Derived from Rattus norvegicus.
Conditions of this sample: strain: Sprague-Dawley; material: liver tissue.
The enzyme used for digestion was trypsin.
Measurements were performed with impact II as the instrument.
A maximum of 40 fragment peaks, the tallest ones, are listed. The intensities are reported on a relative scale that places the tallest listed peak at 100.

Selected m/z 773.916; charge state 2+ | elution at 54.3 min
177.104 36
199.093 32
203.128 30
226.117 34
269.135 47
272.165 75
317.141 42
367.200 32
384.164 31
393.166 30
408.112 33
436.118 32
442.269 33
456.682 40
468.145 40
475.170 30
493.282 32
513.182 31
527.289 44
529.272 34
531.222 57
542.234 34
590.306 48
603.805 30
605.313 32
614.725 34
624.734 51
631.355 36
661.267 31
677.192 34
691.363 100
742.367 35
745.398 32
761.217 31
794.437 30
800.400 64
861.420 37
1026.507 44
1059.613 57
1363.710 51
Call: AISESGVVLTTNLDK
Confidence: 0.90
Mods: none; Calculated mass: 1545.8250 Da; Share of listed intensity explained: 19%; Species: Rattus norvegicus; Observed mass: 1545.817 Da; Residues the ladder does not order: A1-S3, E4-S5, G6-L9, T11-K15
Assigned peaks: 590.306 is y(5), 691.363 is y(6), 1059.613 is y(10), 272.165 is b(3), 493.282 is y(9)-17^2